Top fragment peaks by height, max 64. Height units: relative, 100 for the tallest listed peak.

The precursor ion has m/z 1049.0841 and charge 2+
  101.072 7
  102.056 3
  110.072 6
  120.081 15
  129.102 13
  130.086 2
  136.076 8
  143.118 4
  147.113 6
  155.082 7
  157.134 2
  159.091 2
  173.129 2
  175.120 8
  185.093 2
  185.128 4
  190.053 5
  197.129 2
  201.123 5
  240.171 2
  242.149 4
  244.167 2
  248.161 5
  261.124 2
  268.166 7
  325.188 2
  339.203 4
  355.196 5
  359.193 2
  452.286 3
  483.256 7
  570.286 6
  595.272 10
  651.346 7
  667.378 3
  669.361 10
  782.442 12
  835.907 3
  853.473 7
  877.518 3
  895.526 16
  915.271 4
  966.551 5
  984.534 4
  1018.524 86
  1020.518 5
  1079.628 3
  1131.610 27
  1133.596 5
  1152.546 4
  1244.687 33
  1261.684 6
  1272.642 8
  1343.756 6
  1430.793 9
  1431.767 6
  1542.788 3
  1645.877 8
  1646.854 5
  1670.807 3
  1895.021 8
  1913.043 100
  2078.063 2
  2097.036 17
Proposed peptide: LAPGLSQSVILPGGLVSMETK, probability 99%
Modified residues: none
Monoisotopic mass: 2096.1551 Da
Intensity explained: 68%
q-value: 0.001
Protein: Transcription factor 20 (TCF20, A0A8V0Y6B2)
Residues: 910-930
Organism: Gallus gallus
Measured neutral mass: 2096.154 Da
Order not shown by the fragments: L1-A2, P3-G4, S6-Q7, P12-V16, S17-E19
Ion assignments: 1913.043 = y19, 1018.524 = y10, 1244.687 = y12, 1131.610 = y11, 129.102 = y1-H2O, 595.272 = y5, 1430.793 = y14, 1895.021 = y19-H2O, 1645.877 = y16, 268.166 = int PGL, 483.256 = int PGLSQ, 853.473 = b9, 155.082 = int PG, 101.072 = imm Q, 1343.756 = y13, 570.286 = int PGLSQS, 147.113 = y1, 355.196 = int PGLS, 201.123 = int LS, 966.551 = b10, 248.161 = y2, 339.203 = b4, 185.128 = b2, 452.286 = b5, 102.056 = imm E, 1079.628 = b11, 667.378 = b7, 130.086 = y1-NH3, 157.134 = a2, 325.188 = int LPGG, 359.193 = y3-H2O, 173.129 = int LS-CO

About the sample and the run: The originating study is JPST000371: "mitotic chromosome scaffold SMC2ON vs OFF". Species sampled: Gallus gallus. The study compares the protein composition of mitotic chromosome scaffolds from chicken cells with the condensin subunit SMC2 switched on or off. It uses SILAC labelling so that both conditions are mixed and quantified within the same runs. Mitotic chromosome scaffolds isolated from SILAC-labelled cells with SMC2 on or off, mixed, digested and analysed by LC-MS/MS with HCD on an LTQ Orbitrap Velos. Experimental condition: material: mitotic chromosome scaffold; silac mix: SMC2 on versus SMC2 off. Digestion protease: trypsin. The mass spectrometer was LTQ Orbitrap Velos.